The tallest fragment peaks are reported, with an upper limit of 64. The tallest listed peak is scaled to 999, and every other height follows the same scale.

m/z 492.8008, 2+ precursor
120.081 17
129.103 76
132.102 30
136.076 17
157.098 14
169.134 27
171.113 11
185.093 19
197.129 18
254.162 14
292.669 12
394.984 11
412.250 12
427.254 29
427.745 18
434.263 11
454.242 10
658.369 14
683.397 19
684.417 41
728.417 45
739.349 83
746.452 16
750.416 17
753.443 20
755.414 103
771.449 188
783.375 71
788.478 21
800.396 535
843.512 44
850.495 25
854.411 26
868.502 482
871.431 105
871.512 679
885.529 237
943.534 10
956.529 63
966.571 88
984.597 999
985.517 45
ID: VPSSRRLGL
Conf.: 0.99
Calculated mass: 983.5876 Da | Error: -0.6 ppm | Backbone bonds with an ion: 4 of 8 | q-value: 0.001 | Organism: Homo sapiens | Residues the ladder does not order: S3-R6, L7-G8
Ions assigned:
120.081 17 ?
129.103 76 ?
132.102 30 y1
136.076 17 ?
157.098 14 ?
169.134 27 a2
171.113 11 y2-H2O
185.093 19 ?
197.129 18 b2
254.162 14 ?
292.669 12 ?
394.984 11 ?
412.250 12 ?
427.254 29 b8++
427.745 18 ?
434.263 11 y8-H2O++
454.242 10 ?
658.369 14 ?
683.397 19 b6
684.417 41 y6-NH3
728.417 45 ?
739.349 83 ?
746.452 16 ?
750.416 17 ?
753.443 20 ?
755.414 103 ?
771.449 188 y7-NH3
783.375 71 ?
788.478 21 y7
800.396 535 ?
843.512 44 ?
850.495 25 ?
854.411 26 ?
868.502 482 y8-NH3
871.431 105 ?
871.512 679 ?
885.529 237 y8
943.534 10 ?
956.529 63 ?
966.571 88 ?
984.597 999 p
985.517 45 ?

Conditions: Species: Homo sapiens. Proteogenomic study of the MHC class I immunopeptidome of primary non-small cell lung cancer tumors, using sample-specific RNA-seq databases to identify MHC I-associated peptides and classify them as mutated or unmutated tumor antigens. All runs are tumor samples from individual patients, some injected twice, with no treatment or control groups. Conditions of this sample: material: lung tumor tissue; clinical group: non-small cell lung carcinoma; extract: MHC class I immunoprecipitation (W6/32), eluted peptides. The analysis was done without digesting the sample with a protease. MS instrument: orbitrap.